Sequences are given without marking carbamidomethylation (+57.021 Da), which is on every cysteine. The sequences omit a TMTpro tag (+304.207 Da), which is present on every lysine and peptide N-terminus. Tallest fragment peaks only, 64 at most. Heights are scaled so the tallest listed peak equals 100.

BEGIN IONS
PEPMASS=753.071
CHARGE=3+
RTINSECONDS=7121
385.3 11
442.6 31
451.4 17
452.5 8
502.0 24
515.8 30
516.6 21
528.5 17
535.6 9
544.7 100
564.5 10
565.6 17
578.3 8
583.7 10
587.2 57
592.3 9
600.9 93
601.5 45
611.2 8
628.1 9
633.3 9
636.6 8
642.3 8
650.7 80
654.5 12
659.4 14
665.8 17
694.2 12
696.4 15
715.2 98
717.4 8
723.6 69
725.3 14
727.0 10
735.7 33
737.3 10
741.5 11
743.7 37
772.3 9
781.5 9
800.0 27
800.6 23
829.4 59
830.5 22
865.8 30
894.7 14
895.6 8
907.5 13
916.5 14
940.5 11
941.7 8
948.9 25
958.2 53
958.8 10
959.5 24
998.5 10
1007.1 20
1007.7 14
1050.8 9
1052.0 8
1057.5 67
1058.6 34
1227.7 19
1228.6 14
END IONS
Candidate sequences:
  VIHDNFGIVEGLMTTVHA - 99%
PTMs: only the fixed ones
Formula: C95[13C]7H162N24[15N]2O29S
Monoisotopic mass: 2256.1897 Da
Observed mass: 2256.191 Da
Termini: one end was not made by the enzyme
Residues the ladder does not order: V1-H3, T15-H17
Ion assignments: y6+ (659.4), y7+ (772.3), y8+ (829.4), y10+ (1057.5), y12+ (1227.7), b3+ (654.5), b4++ (385.3), b5++ (442.6), b6++ (515.8), b7++ (544.7), b8++ (600.9), b9++ (650.7), b10++ (715.2), b11++ (743.7), b12++ (800.0), b13++ (865.8), b14++ (916.5), b17+++ (723.6), b16-H2O++ (1007.1), y8+ 13C (830.5), y10+ 13C (1058.6), y12+ 13C (1228.6)

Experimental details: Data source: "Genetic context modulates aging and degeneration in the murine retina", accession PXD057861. Organism(s): Mus musculus. The sample: material: retina; mixed conditions: nine mouse strains at 4, 12 and 18 months, both sexes, plus pooled carrier channel. Protein digestion was performed with trypsin. The spectra come from Orbitrap Eclipse, and fragmentation was by CID. Fragment tolerance: 0.5 m/z.